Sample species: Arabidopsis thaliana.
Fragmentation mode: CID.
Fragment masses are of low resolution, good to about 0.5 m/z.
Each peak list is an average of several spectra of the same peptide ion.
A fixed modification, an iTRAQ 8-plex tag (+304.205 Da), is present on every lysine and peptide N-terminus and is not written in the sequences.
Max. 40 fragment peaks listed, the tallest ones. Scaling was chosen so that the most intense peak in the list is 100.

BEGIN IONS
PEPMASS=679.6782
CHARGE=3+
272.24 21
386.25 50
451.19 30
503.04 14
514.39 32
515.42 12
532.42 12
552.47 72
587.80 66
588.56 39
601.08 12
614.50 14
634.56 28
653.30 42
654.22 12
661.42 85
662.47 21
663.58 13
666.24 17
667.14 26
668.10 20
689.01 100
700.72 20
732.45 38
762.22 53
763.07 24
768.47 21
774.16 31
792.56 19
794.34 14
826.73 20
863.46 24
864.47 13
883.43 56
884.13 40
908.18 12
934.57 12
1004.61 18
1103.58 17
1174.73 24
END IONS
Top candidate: IMENPDVAMAFQNPR
Conf.: 0.99
Lower-ranked matches: none
PTMs: only the fixed ones | Calculated monoisotopic mass: 2036.0126 Da | Share of listed intensity explained: 69% | Cleavages seen: 9 of 14 | Organism: Arabidopsis thaliana | Order not fixed by the main ion series: I1-N4, P5-D6, P14-R15
Peaks accounted for:
272.24 y(2)
386.25 y(3)
503.04 b(6)++
514.39 y(4)
515.42 y(4) isotope
552.47 b(7)++
587.80 b(8)++
614.50 y(11)-H2O++
653.30 b(9)++
661.42 y(5)
662.47 y(5) isotope
689.01 b(10)++
732.45 y(6)
762.22 b(11)++
792.56 b(4)
826.73 b(12)++
863.46 y(7)
864.47 y(7) isotope
883.43 b(13)++
934.57 y(8)
1004.61 b(6)
1103.58 b(7)
1174.73 b(8)